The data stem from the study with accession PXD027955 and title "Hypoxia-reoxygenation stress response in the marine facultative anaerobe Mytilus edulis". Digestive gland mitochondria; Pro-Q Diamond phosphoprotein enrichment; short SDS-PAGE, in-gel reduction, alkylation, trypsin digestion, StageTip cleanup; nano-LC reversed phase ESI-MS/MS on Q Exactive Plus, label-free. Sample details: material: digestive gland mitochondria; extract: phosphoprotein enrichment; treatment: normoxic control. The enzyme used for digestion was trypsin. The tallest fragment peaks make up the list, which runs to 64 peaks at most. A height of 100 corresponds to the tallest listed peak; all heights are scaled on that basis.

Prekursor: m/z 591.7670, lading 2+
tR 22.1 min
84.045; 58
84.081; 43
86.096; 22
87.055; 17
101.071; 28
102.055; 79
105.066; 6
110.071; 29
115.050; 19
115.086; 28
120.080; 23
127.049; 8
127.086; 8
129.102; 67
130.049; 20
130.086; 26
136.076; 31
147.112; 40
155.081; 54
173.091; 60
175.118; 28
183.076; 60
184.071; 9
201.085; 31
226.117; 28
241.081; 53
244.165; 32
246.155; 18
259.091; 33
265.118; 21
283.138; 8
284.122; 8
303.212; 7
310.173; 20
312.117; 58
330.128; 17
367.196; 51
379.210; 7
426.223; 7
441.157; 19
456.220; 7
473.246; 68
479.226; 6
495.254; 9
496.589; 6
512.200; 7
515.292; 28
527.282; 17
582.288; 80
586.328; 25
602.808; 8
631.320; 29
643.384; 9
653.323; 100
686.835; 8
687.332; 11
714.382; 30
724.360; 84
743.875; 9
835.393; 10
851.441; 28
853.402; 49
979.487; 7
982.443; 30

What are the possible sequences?
EAEEAASQGYK
How sure: 99%
Alternatives: n/a

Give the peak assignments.
653.323 y(6)+, 724.360 y(7)+, 582.288 y(5)+, 102.055 a(1)+, 129.102 y(1)-H2O+, 183.076 b(2)-H2O+, 173.091 a(2)+, 312.117 b(3)-H2O+, 84.045 imm(E-H2O), 241.081 internal EE-H2O, 367.196 y(3)+, 853.402 y(8)+, 84.081 imm(K-NH3), 147.112 y(1)+, 259.091 internal EE, 201.085 b(2)+, 136.076 imm(Y), 982.443 y(9)+, 101.071 imm(Q), 130.086 y(1)-NH3+, 310.173 y(2)+, 441.157 b(4)-H2O+, 330.128 b(3)+, 835.393 y(8)-H2O+, 495.254 y(4)+, 512.200 b(5)-H2O+